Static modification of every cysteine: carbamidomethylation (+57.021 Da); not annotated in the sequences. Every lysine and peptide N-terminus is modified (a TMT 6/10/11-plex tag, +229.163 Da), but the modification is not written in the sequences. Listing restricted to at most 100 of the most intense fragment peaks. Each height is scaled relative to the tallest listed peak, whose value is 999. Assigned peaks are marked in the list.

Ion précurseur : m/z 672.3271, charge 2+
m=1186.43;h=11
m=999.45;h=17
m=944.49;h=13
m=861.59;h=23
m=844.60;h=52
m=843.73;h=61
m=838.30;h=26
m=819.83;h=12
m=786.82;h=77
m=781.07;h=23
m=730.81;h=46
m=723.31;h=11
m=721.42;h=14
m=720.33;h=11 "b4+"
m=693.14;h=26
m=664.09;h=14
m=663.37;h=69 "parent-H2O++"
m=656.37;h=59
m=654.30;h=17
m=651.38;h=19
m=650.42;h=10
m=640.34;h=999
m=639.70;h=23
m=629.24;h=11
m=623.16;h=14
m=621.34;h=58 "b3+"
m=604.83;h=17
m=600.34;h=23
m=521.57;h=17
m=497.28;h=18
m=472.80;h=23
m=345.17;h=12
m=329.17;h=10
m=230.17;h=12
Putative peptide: DFEVSM(+15.99)NTR
Confidence in the match: probable
Monoisotopic mass: 1342.6390 Da
Matched intensity: 7%
Cleavages seen: 2 of 8
Source protein: Trimethylguanosine synthase (TGS1, Q96RS0)
Observed mass: 1342.640 Da

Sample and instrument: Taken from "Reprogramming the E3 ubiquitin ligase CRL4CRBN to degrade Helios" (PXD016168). The biological source of the sample is Homo sapiens. Proteolysis: trypsin. The instrument was Orbitrap Fusion Lumos, and the fragmentation method was CID. Fragments were measured at unit resolution, so match them within 0.5 m/z.